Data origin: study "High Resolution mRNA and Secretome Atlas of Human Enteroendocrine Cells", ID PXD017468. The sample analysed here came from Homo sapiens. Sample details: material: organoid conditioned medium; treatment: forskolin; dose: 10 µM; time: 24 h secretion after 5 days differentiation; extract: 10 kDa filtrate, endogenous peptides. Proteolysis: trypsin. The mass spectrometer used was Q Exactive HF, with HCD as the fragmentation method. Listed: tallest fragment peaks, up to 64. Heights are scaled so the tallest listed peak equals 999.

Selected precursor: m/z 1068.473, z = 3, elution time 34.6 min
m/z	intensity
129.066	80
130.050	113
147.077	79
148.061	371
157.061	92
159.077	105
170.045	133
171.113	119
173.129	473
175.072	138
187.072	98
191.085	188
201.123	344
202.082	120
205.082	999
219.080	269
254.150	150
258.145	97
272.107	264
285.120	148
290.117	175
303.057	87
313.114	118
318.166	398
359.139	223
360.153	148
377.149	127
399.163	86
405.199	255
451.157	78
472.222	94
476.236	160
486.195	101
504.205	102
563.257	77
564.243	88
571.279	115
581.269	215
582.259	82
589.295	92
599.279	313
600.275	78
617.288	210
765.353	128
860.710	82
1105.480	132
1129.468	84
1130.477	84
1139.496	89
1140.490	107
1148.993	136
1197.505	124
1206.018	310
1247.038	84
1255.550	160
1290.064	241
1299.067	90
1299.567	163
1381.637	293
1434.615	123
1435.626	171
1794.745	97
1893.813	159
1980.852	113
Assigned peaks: y(1) +E = 148.061; y(2) +G = 205.082; y(3) +L = 318.166; y(4) +S = 405.199; y(5) +A = 476.236; b(2) +SS = 175.072; b(4) +QG = 360.153; b(6) +GS = 504.205; b(7) +L = 617.288; b(14) = 1381.637; b(21)++ = 1105.480; b(22)++ +S = 1148.993; b(23)++ +N = 1206.018; b(24)++ +V = 1255.550; b(25)++ +S = 1299.067; y(1)-H2O = 130.050; y(2)-H2O = 187.072; b(2)-H2O = 157.061; b(3)-H2O = 285.120; b(5)-H2O = 399.163; b(6)-H2O = 486.195; b(7)-H2O = 599.279; b(22)-NH3++ = 1140.490; b(23)-NH3++ = 1197.505; b(24)-NH3++ = 1247.038; b(25)-H2O++ = 1290.064; b(28)-H2O++ = 1434.615; a(2) = 147.077; a(7) = 589.295; AS internal = 159.077; LG internal = 171.113; SL-CO internal = 173.129; SM-CO internal = 191.085; SL internal = 201.123; SN internal = 202.082; SM internal = 219.080; EK internal = 258.145; SMA-H2O internal = 272.107; SMA internal = 290.117; SMAS internal = 377.149; b(25)++ isotope = 1299.567
Peptide: SSQGGSLPSEEKGHPQEESEESNVSMASLGE, probability 0.99
Modified residues: none
Calculated mass: 3202.3844 Da
Cleavages seen: 15 of 30
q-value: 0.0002
Organism: Homo sapiens
Cleavage: one end was not made by the enzyme
Stretches of unproven order: Q3-G4, G5-S6, P8-H14, P15-E21